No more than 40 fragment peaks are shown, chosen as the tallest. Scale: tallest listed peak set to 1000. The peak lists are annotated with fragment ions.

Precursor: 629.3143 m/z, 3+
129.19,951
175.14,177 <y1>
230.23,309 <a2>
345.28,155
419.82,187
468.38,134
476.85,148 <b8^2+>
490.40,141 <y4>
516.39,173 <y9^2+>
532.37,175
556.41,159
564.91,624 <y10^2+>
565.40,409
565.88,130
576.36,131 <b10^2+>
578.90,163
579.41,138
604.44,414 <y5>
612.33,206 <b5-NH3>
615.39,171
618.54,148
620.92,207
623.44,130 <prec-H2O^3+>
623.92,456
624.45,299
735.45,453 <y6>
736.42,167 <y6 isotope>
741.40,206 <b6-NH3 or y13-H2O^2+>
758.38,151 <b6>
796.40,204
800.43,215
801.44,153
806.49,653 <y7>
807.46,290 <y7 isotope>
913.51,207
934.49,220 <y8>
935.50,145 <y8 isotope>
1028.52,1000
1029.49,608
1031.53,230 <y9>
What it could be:
#1 KEEK(+43.01)AEPPQAMNALMR: 30%
#2 (+43.01)-KEEKAEPPQAMNALMR: 15%
The doubt is over which residue is modified.
Observed mass: 1884.921 Da

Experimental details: Organism of origin: Homo sapiens. The proteins were cleaved with trypsin. The instrument in this experiment was Orbitrap Fusion Lumos; ions were fragmented by HCD. Fragment m/z values are accurate only to about 0.5.